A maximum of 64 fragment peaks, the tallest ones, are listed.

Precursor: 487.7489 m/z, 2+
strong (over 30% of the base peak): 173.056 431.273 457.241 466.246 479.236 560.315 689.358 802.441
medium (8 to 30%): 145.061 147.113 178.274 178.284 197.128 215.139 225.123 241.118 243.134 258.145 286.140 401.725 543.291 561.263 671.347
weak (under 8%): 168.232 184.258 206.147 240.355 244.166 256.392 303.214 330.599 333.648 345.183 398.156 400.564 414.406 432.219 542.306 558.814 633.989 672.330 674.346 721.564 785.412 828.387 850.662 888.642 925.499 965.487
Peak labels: {"y1 +K": 147.113, "y2 +R": 303.214, "y3 +Q": 431.273, "y4 +E": 560.315, "y5 +E": 689.358, "y5^2+": 345.183, "y6 +L": 802.441, "y6^2+": 401.725, "b1 +(carb)-E": 173.056, "b2 +L": 286.140, "b6": 828.387, "y4-H2O": 542.306, "y4-NH3": 543.291, "y5-H2O": 671.347, "y5-NH3": 672.330, "y6-NH3": 785.412, "a1": 145.061, "a2": 258.145, "precursor-NH3^2+": 479.236, "int. LE-CO": 215.139, "int. LE-H2O": 225.123, "int. LE": 243.134}
First choice: (carb)-ELEEQRK
Certainty: highly likely, 90%
Theoretical neutral mass: 973.4829 Da
Precursor error: +0.4 ppm
Intensity explained: 69%
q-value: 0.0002
Neutral mass: 973.483 Da

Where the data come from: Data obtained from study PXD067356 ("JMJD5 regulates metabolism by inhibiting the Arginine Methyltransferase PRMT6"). Species listed for the study: Homo sapiens and Mus musculus. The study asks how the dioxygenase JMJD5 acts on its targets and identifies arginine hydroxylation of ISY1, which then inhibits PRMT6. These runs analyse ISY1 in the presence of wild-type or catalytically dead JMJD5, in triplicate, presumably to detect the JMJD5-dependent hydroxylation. Recorded for this sample: genotype: JMJD5 wild type. Cleaved with trypsin. The fragmentation method was HCD, and the measurements were made on Orbitrap Fusion Lumos.